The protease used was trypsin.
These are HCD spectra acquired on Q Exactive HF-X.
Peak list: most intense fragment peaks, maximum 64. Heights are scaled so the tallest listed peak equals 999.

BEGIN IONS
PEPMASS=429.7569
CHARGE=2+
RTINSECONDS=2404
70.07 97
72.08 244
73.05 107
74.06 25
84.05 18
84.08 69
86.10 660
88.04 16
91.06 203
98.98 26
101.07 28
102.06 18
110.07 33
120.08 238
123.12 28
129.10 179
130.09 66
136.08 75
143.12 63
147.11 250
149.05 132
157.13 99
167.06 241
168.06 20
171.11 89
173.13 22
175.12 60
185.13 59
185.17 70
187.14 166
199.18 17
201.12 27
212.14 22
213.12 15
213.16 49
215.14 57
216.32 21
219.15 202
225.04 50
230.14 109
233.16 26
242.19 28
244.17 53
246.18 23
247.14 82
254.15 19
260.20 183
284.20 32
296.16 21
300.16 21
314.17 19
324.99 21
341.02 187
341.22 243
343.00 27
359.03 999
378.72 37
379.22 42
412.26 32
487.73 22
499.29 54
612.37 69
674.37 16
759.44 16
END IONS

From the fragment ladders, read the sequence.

Charge 2+ and m/z 429.7569 put the neutral mass of the precursor at 857.499 Da.

y ladder, starting at 19.018 for water plus a proton, read from the C-terminus:
y1 147.11: +128.09 = K
y2 244.17: +97.06 = P
y3 341.22: +97.05 = P
y4 412.26: +71.04 = A
y5 499.29: +87.03 = S
y6 612.37: +113.08 = L/I
y7 759.44: +147.07 = F
Gap between the last y ion and the whole peptide (MH+): 99.07 = V

Matched peptide: VFISAPPK. Calculated mass: 857.501 Da. Note that the steps do not separate L from I.

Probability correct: 99%
Identified fragments:
- 86.10: imm(L/I)
- 147.11: y1
- 72.08: imm(V)
- 341.22: y3
- 120.08: imm(F)
- 219.15: a2
- 129.10: y1-H2O
- 70.07: imm(P)
- 247.14: b2
- 84.08: imm(K-NH3)
- 612.37: y6
- 130.09: y1-NH3
- 499.29: y5
- 244.17: y2
- 412.26: y4
- 759.44: y7